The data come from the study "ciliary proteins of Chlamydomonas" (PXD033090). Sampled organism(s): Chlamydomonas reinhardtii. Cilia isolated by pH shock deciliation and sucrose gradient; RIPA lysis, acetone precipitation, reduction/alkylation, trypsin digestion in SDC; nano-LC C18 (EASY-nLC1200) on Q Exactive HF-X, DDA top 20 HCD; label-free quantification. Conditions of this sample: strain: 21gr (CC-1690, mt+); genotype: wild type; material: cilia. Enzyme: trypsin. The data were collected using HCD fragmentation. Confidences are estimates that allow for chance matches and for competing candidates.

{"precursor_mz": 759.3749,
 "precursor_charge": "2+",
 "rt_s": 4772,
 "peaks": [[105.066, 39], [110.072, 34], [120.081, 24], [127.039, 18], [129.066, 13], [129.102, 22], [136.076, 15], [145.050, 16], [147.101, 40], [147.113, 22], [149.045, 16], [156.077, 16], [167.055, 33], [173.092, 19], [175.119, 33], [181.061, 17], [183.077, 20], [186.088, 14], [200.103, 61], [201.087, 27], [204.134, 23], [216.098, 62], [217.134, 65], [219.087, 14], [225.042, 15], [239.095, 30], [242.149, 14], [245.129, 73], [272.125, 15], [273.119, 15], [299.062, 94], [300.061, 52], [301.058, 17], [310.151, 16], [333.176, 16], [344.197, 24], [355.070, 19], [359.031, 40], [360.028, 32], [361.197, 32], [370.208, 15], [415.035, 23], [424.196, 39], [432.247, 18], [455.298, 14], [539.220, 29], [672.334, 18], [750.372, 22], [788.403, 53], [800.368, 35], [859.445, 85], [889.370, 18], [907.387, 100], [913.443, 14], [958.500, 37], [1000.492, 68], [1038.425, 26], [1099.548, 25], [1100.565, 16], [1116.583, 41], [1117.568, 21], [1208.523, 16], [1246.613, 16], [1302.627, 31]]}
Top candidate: SQGEGTVAGGLAEWR
How sure: confident, 99%
Runners-up: none
PTMs: none
Intensity explained: 28%
Bond coverage: 8 of 14
From protein: Cytoplasmic dynein 2 light intermediate chain 1 (D1BLIC, Q7XA07)
Observed mass: 1516.735 Da
Order not shown by the fragments: S1-Q2, G5-T6, G9-E13
Marked peaks:
175.119: y1+
361.197: y2+
788.403: y7+
859.445: y8+
958.500: y9+
1116.583: y11+
1302.627: y13+
216.098: b2+
273.119: b3+
1099.548: y11-NH3+
245.129: a3+
750.372: prec-H2O++
186.088: internal AGG
242.149: internal GLA